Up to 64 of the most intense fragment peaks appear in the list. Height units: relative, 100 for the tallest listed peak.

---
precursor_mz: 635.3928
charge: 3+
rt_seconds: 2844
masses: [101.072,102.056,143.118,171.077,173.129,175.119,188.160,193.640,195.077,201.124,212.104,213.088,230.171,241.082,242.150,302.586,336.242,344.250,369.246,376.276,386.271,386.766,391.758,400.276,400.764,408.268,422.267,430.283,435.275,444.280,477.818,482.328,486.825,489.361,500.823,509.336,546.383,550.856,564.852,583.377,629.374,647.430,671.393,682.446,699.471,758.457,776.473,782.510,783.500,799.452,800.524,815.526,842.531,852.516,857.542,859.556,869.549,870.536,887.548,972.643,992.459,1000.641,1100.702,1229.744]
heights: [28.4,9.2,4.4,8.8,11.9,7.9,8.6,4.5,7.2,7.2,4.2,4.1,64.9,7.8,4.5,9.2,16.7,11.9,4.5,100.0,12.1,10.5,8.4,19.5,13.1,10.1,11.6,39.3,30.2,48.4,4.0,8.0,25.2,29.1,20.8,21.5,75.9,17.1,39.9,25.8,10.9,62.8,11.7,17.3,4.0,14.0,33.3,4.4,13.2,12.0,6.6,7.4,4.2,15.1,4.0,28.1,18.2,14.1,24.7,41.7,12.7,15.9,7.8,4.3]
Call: (tmt)-RLTVTSLQETGLK(tmt) [firm]
Modified residues: a TMT 6/10/11-plex tag on the N-terminus and a TMT 6/10/11-plex tag on K13
Elemental formula: C78[13C]8H152N20[15N]2O25
Matched intensity: 71%
Bond coverage: 10 of 12
Organism: Mus musculus
Identified fragments: imm(Q) (101.072), imm(E) (102.056), internal TV-CO (173.129), b1++ (193.640), internal TV (201.124), whole tag (230.171), internal LQ (242.150), y1 (376.276), b1 (386.271), b5-H2O++ (391.758), b5++ (400.764), b6-H2O++ (435.275), b6++ (444.280), b2-NH3 (482.328), y2 (489.361), b7++ (500.823), y3 (546.383), b8++ (564.852), b3-NH3 (583.377), b9++ (629.374), y4 (647.430), b4-NH3 (682.446), b4 (699.471), y5-H2O (758.457), y5 (776.473), b5-H2O (782.510), b5-NH3 (783.500), b5 (800.524), a6 (859.556), b6-H2O (869.549), b6 (887.548), a7 (972.643), b7 (1000.641)

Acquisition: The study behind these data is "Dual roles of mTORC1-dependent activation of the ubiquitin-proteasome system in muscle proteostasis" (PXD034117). Organism of origin: Mus musculus. Conditions of this sample: material: skeletal muscle. Cleavage enzyme: trypsin. Instrument = Q Exactive HF.